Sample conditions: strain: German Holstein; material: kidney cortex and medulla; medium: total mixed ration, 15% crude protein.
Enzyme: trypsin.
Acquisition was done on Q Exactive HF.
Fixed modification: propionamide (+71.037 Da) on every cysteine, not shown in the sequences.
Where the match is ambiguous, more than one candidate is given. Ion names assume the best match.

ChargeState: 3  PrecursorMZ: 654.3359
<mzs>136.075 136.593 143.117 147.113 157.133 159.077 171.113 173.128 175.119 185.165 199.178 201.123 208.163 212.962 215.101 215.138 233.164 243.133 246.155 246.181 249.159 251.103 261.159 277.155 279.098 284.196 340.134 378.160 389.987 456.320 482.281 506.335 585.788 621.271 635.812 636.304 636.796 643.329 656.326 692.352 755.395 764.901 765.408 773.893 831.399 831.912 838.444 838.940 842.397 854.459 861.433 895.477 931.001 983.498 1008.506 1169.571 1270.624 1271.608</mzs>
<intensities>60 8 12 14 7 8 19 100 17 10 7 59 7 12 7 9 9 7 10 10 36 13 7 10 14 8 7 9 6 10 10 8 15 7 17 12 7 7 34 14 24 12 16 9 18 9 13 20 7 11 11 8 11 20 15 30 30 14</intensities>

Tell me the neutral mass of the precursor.
It comes to 1959.986 Da, via (m/z − 1.00728) × 3.

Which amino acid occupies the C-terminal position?
It is arginine (R).

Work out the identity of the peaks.
  136.075 Y immonium
  143.117 internal VA-CO
  159.077 internal TG
  171.113 internal VA
  173.128 a2
  175.119 y1
  201.123 b2
  215.101 internal VD
  215.138 internal LT
  246.155 y2
  249.159 internal YL-CO
  251.103 internal DY-CO
  277.155 internal YL
  279.098 internal DY
  482.281 y4
  635.812 y11^2
  656.326 y5
  692.352 y12^2
  755.395 y6
  773.893 y13^2
  831.399 y14^2
  854.459 y7
  983.498 y8
  1169.571 y10
  1270.624 y11

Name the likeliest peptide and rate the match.
SLVDYLTGEEVVCHVAR
Probability correct: 90%
Also possible: none close

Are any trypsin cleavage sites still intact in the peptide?
No site was missed.